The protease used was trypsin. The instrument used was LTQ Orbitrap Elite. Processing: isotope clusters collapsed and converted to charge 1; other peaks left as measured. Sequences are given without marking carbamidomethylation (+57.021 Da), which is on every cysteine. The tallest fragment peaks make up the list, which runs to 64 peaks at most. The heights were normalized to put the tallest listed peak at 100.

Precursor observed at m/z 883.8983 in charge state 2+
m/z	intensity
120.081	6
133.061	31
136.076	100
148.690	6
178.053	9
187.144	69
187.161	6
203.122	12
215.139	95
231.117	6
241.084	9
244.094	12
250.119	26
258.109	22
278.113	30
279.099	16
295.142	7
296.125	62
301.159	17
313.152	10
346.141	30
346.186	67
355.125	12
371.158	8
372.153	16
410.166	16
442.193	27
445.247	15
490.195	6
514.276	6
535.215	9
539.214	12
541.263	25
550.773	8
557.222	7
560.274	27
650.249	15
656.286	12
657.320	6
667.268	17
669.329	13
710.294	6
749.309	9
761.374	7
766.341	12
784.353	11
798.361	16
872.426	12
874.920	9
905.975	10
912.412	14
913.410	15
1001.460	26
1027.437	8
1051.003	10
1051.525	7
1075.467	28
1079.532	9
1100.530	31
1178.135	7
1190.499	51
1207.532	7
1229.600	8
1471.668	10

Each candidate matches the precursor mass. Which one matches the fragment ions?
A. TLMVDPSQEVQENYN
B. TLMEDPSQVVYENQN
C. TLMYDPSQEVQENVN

A, peptide TLMVDPSQEVQENYN. Ion types: b and y; matched: 16 for A, 7 for B and 3 for C.

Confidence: near certain, 99%
Marked peaks: 133.061 (y1); 296.125 (y2); 410.166 (y3); 539.214 (y4); 667.268 (y5); 766.341 (y6); 1207.532 (y10); 215.139 (b2); 346.186 (b3); 445.247 (b4); 560.274 (b5); 657.320 (b6); 872.426 (b8); 1001.460 (b9); 1100.530 (b10); 1471.668 (b13); 278.113 (y2-H2O); 279.099 (y2-NH3); 650.249 (y5-NH3); 749.309 (y6-NH3); 1190.499 (y10-NH3); 187.144 (a2); 203.122 (MV-CO internal); 231.117 (MV internal); 244.094 (EN internal); 258.109 (QE internal); 295.142 (PSQ-H2O internal); 313.152 (PSQ internal); 346.141 (MVD internal); 372.153 (QEN internal); 442.193 (PSQE internal); 535.215 (QENY internal); 541.263 (PSQEV internal); 136.076 (immonium Y)